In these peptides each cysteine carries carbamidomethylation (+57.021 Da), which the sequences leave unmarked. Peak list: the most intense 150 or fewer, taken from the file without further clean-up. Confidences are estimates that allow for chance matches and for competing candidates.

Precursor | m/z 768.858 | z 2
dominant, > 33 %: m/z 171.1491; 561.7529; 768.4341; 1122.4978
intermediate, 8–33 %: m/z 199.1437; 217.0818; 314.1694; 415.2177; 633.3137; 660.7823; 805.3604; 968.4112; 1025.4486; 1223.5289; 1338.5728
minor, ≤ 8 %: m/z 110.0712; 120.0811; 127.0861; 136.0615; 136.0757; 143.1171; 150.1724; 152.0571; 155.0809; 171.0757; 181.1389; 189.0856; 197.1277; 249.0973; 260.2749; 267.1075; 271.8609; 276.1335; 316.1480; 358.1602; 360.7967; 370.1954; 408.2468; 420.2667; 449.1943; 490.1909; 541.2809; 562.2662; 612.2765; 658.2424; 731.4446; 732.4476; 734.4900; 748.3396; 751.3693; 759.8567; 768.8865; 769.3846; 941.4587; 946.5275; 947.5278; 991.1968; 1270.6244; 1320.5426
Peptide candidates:
1. VVDTPGYGDAINCR - 0.99
PTMs: only the fixed ones; Intensity explained: 72%; Bonds covered: 8 of 13; Protein match: Septin-2 (SEPTIN2, Q15019); Protein positions: 99-112; Precursor neutral mass: 1535.701 Da
Ions assigned: internal PG-CO 127.0861, immonium Y 136.0757, internal PG 155.0809, a2 171.1491, internal DT-CO 189.0856, b2 199.1437, internal DT 217.0818, b3 314.1694, internal VDT 316.1480, b4 415.2177, y3 449.1943, internal PGYGD 490.1909, y10++ 561.7529, y11++ 612.2765, y5 633.3137, y12-H2O++ 660.7823, y6 748.3396, p-H2O++ 759.8567, y7 805.3604, y9 1025.4486, y10 1122.4978, y12 1338.5728

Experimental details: Origin (species): Homo sapiens. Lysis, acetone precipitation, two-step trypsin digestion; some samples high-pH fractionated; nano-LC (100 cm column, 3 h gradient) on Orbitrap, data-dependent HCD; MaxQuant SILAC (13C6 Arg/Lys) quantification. The sample: strain: HCA2-hTert; material: primary fibroblasts; genotype: wild type; treatment: heavy SILAC labeling (13C6 Arg, 13C6 Lys); time: 4 days of labeling; medium: SILAC MEM with 15% dialyzed FBS; setting: confluent quiescent culture; fraction: 3. The peptide ions were fragmented by HCD.